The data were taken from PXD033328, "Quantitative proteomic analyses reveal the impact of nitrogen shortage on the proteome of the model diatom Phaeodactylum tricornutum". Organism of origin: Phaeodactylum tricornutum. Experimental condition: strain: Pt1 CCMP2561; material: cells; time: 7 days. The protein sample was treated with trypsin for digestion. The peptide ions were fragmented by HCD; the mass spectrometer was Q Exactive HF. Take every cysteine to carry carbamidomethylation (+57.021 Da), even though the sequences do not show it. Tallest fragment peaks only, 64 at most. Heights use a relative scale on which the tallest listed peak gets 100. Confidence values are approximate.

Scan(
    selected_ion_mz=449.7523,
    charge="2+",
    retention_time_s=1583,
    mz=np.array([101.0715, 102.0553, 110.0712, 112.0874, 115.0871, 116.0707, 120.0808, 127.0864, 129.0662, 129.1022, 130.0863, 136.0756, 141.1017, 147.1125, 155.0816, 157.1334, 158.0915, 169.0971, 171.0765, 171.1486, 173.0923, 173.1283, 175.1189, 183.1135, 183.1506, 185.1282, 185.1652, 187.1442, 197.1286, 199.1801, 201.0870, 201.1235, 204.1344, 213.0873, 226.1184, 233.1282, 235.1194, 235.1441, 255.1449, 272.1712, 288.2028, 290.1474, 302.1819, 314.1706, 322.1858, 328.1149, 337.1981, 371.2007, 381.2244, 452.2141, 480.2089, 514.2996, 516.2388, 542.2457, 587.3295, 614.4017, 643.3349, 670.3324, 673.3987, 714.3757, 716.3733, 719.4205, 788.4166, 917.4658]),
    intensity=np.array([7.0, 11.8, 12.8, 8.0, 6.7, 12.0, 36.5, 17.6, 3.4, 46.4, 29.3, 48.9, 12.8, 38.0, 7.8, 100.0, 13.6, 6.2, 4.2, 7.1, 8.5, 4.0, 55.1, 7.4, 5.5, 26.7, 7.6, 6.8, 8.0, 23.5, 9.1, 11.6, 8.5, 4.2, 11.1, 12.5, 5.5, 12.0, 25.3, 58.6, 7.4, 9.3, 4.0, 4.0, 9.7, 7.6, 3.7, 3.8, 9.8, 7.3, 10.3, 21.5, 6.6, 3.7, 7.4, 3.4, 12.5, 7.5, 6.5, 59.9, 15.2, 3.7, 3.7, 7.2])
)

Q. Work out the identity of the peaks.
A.
175.1189 y1+
272.1712 y2+
514.2996 y4+
643.3349 y5+
714.3757 y6+
185.1282 b2+
158.0915 y1-NH3+
255.1449 y2-NH3+
157.1334 a2+
314.1706 internal IAE
102.0553 imm E
112.0874 imm R-NH3

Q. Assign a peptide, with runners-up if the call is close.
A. AIAELEPR (confident, 99%)

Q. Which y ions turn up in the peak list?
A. y1, y2, y4, y5 and y6.

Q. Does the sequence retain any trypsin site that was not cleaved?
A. No, none.

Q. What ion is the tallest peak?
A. You are looking at a2+ at m/z 157.1334, which corresponds to the first 2 residues (AI), charge 1+, minus CO.

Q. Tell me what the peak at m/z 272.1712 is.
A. The signal at m/z 272.1712 corresponds to y2+, namely the last 2 residues (PR), charge 1+.